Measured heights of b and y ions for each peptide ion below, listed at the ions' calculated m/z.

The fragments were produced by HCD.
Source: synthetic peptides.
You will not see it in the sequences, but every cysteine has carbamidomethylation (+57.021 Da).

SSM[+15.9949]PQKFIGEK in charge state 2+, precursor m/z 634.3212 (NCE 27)
147.1128 144 y1
175.0713 48 b2
276.1554 29 y2
322.1067 130 b3
333.1768 217 y3
446.2609 87 y4
473.7715 263 y8^2
547.2892 336 y9^2
561.2684 12 b10^2
590.8052 88 y10^2
593.3293 186 y5
675.3130 10 b6
721.4243 91 y6
822.3815 58 b7
849.4828 38 y7
935.4655 100 b8
946.5356 999 y8
992.4870 25 b9
1093.5710 28 y9
1121.5295 75 b10

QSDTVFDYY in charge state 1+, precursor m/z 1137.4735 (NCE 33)
182.0812 60 y1
216.0979 447 b2
331.1248 565 b3
345.1445 535 y2
432.1725 999 b4
460.1714 66 y3
531.2409 340 b5
607.2399 53 y4
678.3093 83 b6
793.3363 117 b7
956.3996 56 b8

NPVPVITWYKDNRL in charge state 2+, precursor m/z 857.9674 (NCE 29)
132.1019 7 y1
212.1030 196 b2
311.1714 473 b3
402.2459 107 y3
408.2242 16 b4
507.2926 10 b5
517.2729 26 y4
604.8248 33 y9^2
620.3766 9 b6
645.3679 23 y5
654.3589 9 y10^2
702.8853 347 y11^2
752.4196 84 y12^2
792.4201 7 b13^2
800.9459 43 y13^2
808.4312 40 y6
994.5105 41 y7
1095.5582 106 y8
1208.6422 55 y9
1307.7107 35 y10
1313.6888 18 b11
1404.7634 999 y11
1503.8318 34 y12

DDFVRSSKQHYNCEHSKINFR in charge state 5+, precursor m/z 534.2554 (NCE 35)
175.1190 986 y1
231.0612 620 b2
275.1608 50 y4^2
301.1716 84 y7^3
322.1874 335 y2
339.2083 148 y5^2
378.1296 67 b3
382.7243 363 y6^2
397.5294 42 y9^3
435.5437 31 y10^3
436.2303 813 y3
451.2538 646 y7^2
468.2327 30 b8^2
489.8981 75 y11^3
515.7751 77 y8^2
535.5844 578 y12^3
549.3143 999 y4
578.2706 161 y13^3
595.7904 345 y9^2
600.7914 235 b10^2
620.9689 59 y14^3
633.2991 45 b5
652.8118 517 y10^2
677.4093 370 y5
678.9903 67 y16^3
734.3435 548 y11^2
739.3445 56 b12^2
764.4413 569 y6
802.8730 286 y12^2
901.5002 95 y7

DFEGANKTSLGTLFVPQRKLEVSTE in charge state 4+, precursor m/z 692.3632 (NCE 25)
148.0604 265 y1
263.1026 480 b2
392.1452 111 b3
432.1983 42 b8^2
593.8250 103 y10^2
611.2910 45 b12^2
643.3591 123 y11^2
716.8934 441 y12^2
749.7496 63 y20^3
773.4286 184 y21^3
773.4354 184 y13^2
792.4358 679 y22^3
823.9592 155 y14^2
835.4500 999 y23^3
852.4700 727 y15^2
909.0120 151 y16^2
950.4214 119 b9
952.5280 107 y17^2
1003.0519 55 y18^2
1186.6426 35 y10